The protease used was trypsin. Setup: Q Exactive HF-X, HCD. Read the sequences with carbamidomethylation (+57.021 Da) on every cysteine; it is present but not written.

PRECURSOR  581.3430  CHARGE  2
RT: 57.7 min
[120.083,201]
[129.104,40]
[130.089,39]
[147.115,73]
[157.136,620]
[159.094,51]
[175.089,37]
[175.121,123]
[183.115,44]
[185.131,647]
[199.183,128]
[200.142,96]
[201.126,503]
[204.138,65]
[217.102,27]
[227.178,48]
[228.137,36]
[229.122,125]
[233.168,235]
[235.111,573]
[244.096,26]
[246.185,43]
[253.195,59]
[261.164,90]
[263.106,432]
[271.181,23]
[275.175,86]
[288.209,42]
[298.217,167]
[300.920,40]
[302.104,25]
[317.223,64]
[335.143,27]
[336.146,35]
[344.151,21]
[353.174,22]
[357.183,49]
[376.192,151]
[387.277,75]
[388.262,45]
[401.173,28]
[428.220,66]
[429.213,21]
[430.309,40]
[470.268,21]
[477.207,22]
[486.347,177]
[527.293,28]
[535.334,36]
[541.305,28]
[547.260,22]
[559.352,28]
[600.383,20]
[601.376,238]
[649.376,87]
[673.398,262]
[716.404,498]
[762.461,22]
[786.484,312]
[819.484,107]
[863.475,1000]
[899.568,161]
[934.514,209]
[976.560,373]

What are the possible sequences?
DFLINELAVK
Confidence: 90%

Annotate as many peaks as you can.
235.11 = a2; 263.11 = b2; 786.48 = y7; 673.40 = y6; 120.08 = immonium F; 899.57 = y8; 376.19 = b3; 147.12 = y1; 428.22 = internal NELA; 317.22 = y3; 357.18 = internal INE; 246.19 = y2; 430.31 = y4; 129.10 = y1-H2O; 130.09 = y1-NH3; 559.35 = y5; 470.27 = internal LINE
Likely interfering peptide: ALIFDDVVIR (2+), giving 175.12 = y1; 185.13 = b2; 288.21 = y2; 298.22 = b3; 387.28 = y3; 486.35 = y4; 601.38 = y5; 716.40 = y6; 863.48 = y7; 976.56 = y8